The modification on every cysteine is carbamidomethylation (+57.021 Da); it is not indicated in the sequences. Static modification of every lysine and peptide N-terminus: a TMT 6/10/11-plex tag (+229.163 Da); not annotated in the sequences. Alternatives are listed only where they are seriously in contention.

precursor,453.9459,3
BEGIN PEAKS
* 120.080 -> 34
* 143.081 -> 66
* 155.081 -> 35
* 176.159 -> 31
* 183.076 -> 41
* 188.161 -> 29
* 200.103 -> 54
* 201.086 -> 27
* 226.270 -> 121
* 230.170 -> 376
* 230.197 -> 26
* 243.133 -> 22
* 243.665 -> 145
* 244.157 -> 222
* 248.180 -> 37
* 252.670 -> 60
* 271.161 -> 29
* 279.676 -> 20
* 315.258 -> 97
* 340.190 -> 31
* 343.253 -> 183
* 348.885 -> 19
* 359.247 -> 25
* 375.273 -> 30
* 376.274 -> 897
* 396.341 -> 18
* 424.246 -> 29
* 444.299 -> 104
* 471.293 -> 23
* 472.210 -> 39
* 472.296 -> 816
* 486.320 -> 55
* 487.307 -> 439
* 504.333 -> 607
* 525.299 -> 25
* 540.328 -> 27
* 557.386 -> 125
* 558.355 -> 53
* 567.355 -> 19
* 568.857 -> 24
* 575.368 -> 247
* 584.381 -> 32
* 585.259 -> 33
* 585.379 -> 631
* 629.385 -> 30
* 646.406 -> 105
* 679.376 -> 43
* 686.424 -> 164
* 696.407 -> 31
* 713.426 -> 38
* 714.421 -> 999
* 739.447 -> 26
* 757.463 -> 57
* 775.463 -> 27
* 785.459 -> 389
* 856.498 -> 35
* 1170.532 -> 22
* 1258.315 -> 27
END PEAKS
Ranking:
  LELEAAQK | 99%
Mods: only the fixed ones | Molecular formula: C55[13C]8H108N12[15N]2O18 | Monoisotopic mass: 1358.8175 Da | Precursor mass error: -1.2 ppm | Intensity explained: 87% | Cleavages seen: 7 of 7 | From protein: Importin subunit beta-1 (KPNB1, Q14974) | Position in protein: 16-23 | Precursor neutral mass: 1358.816 Da | Stretches of unproven order: none
Assigned peaks: 143.081 -> internal-AA | 183.076 -> internal-EA-H2O | 200.103 -> internal-AQ | 201.086 -> internal-EA | 230.170 -> intact tag | 243.133 -> internal-EL | 244.157 -> y2-NH3++ | 252.670 -> y2++ | 279.676 -> y3-NH3++ | 315.258 -> a1 | 343.253 -> b1 | 359.247 -> y1-NH3 | 376.274 -> y1 | 444.299 -> a2 | 472.296 -> b2 | 486.320 -> y2-H2O | 487.307 -> y2-NH3 | 504.333 -> y2 | 557.386 -> a3 | 575.368 -> y3 | 585.379 -> b3 | 629.385 -> y4-NH3 | 646.406 -> y4 | 686.424 -> a4 | 696.407 -> b4-H2O | 714.421 -> b4 | 757.463 -> a5 | 785.459 -> b5 | 856.498 -> b6

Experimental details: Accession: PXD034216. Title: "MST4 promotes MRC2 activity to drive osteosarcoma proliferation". The sample originates from Homo sapiens. Sample conditions: strain: SaOS-2; material: osteosarcoma cells; tmt mix: MST4 overexpression and empty vector control, three replicates each. The digestion used trypsin. Fragmentation by HCD; spectra measured on Orbitrap Fusion.